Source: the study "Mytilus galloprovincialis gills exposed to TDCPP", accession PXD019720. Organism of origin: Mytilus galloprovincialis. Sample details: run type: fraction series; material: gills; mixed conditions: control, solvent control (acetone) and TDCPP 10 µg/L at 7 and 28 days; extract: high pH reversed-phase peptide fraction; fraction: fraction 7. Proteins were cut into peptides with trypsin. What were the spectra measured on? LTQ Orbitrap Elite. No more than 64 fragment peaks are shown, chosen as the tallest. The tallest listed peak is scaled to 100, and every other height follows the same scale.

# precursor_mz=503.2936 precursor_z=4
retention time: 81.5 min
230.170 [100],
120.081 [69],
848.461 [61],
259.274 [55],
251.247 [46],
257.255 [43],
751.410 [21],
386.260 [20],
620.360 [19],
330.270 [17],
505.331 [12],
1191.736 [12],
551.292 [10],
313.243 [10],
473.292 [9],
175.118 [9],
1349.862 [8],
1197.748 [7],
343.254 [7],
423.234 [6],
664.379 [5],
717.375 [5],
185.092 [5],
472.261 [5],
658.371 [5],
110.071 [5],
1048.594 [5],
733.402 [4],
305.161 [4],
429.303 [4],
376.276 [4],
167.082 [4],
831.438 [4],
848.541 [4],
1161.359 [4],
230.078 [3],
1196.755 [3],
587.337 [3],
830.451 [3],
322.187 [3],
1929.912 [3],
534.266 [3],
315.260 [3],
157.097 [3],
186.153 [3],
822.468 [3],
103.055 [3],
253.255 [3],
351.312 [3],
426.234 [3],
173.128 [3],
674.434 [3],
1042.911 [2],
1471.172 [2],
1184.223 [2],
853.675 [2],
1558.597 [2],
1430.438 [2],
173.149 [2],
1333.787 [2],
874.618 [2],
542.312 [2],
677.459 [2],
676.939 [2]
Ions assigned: 175.118: y1 | 322.187: y2 | 423.234: y3 | 551.292: y4 | 664.379: y5 | 751.410: y6 | 848.461: y7 | 505.331: b2 | 620.360: b3 | 305.161: y2-NH3 | 534.266: y4-NH3 | 733.402: y6-H2O | 830.451: y7-H2O | 831.438: y7-NH3 | 717.375: b4-NH3 | 426.234: int(PSLQ) | 587.337: int(K(tmt)DN) | 658.371: int(K(tmt)DNA) | 120.081: immonium F | 230.170: intact tag
Potential peptides:
1) FK(tmt)DNAK(tmt)PSLQTFR	99%
Modifications: a TMT 6/10/11-plex tag on K2 and a TMT 6/10/11-plex tag on K6
Chemical formula: C86[13C]8H150N22[15N]2O24
Monoisotopic mass: 2009.1464 Da
Precursor mass error: -0.5 ppm
Precursor neutral mass: 2009.145 Da